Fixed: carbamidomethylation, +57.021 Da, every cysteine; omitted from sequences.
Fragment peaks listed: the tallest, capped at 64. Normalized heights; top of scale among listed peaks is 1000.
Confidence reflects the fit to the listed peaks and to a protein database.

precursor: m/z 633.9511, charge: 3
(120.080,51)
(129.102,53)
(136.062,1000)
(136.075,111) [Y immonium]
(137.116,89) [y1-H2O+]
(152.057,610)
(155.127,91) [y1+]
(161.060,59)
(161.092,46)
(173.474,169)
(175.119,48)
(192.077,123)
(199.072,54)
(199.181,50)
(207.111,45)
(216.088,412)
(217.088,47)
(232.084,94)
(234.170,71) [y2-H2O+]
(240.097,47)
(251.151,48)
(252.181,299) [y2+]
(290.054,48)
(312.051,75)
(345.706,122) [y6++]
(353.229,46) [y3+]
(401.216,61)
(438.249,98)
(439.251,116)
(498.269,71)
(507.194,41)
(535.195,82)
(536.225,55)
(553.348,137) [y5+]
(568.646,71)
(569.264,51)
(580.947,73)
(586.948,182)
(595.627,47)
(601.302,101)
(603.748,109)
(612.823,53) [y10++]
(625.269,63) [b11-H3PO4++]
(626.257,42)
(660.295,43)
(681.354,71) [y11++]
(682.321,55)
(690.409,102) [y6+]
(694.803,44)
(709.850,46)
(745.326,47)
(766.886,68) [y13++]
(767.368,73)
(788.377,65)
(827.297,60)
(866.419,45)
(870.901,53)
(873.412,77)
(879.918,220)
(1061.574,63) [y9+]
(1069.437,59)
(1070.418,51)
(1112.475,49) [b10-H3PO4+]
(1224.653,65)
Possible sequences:
  AS[Phospho]ENGHYELEHLSTPK[Label:13C(6)15N(2)]: almost certain, 99%
Mods: phosphorylation on S2 and a heavy SILAC label on K16 | Elemental formula: C72[13C]6H119N20[15N]2O31P | Mass error: +1.2 ppm | Matched intensity: 21% | Bond coverage: 9 of 15 | Source protein: Snurportin-1 (SNUPN, O95149) | Position in protein: 328-343 | Protein's organism: Homo sapiens | Measured neutral mass: 1898.831 Da | Order not fixed by the main ion series: A1-E3, N4-G5, E8-E10, L12-S13

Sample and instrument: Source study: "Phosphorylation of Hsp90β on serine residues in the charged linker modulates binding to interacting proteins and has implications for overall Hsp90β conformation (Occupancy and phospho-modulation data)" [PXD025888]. The sample derives from Homo sapiens. For these measurements the instrument was Orbitrap Fusion.